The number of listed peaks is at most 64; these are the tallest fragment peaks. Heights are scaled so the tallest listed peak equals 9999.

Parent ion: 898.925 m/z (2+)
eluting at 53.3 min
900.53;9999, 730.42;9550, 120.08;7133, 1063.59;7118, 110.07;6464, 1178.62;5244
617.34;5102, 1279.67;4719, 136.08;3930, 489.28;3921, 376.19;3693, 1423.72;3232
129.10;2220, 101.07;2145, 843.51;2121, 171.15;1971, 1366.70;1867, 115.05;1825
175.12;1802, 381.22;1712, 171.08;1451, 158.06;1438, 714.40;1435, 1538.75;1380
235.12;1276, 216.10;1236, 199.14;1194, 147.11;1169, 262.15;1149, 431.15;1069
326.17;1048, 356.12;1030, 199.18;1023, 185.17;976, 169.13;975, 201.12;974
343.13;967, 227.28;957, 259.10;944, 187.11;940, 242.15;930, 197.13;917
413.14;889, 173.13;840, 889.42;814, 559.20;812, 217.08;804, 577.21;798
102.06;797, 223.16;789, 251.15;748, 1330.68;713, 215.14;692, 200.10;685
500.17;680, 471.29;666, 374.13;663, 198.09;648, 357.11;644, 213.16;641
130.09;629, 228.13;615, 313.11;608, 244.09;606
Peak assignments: 175.12 y_1; 262.15 y_2; 376.19 y_3; 489.28 y_4; 617.34 y_5; 730.42 y_6; 843.51 y_7; 900.53 y_8; 1063.59 y_9; 1178.62 y_10; 1279.67 y_11; 1366.70 y_12; 1423.72 y_13; 1538.75 y_14; 158.06 b_1; 259.10 b_2; 374.13 b_3; 431.15 b_4; 356.12 b_3-H2O; 357.11 b_3-NH3; 413.14 b_4-H2O; 500.17 b_5-H2O; 217.08 int. TD; 228.13 int. IN; 242.15 int. LQ; 101.07 Q immonium; 136.08 Y immonium
Sequence: (+43.01)-NTDGSTDYGILQINSR, 85%
Modifications: carbamylation on the N-terminus
Chemical formula: C73H117N23O30
Bond coverage: 15 of 15
Measured neutral mass: 1795.835 Da

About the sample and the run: The proteins had been digested by trypsin. Fragmentation was done with HCD.